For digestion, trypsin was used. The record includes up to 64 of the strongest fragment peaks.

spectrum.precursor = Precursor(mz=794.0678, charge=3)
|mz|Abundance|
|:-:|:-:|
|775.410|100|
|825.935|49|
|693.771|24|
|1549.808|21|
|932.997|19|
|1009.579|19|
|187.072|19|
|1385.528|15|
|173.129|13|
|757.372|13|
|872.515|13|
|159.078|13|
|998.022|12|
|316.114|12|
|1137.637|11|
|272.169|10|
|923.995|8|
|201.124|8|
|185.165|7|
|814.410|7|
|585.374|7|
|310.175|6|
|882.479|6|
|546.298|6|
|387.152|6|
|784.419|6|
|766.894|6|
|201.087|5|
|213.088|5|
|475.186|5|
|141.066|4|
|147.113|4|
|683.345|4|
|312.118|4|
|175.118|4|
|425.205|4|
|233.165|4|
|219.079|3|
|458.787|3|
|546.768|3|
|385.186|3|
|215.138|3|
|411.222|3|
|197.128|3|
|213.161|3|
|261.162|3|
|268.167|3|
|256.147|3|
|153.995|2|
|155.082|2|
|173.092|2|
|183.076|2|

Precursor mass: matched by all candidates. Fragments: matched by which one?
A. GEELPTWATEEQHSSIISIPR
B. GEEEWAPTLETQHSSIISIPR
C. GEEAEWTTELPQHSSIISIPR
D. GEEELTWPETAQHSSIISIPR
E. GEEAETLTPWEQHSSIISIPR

Candidate E.

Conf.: 0.99
Annotated peaks:
159.078 → a2
173.092 → int EA-CO
173.129 → int SI-CO
175.118 → y1
183.076 → int EA-H2O
187.072 → b2
197.128 → int TL-H2O
201.087 → int EA
201.124 → int SI
215.138 → int TL
272.169 → y2
316.114 → b3
385.186 → int TPW
387.152 → b4
585.374 → y5
766.894 → y13-NH3++
775.410 → y13++
825.935 → y14++
872.515 → y8
882.479 → y15++
923.995 → y16-H2O++
932.997 → y16++
1009.579 → y9
1137.637 → y10
1549.808 → y13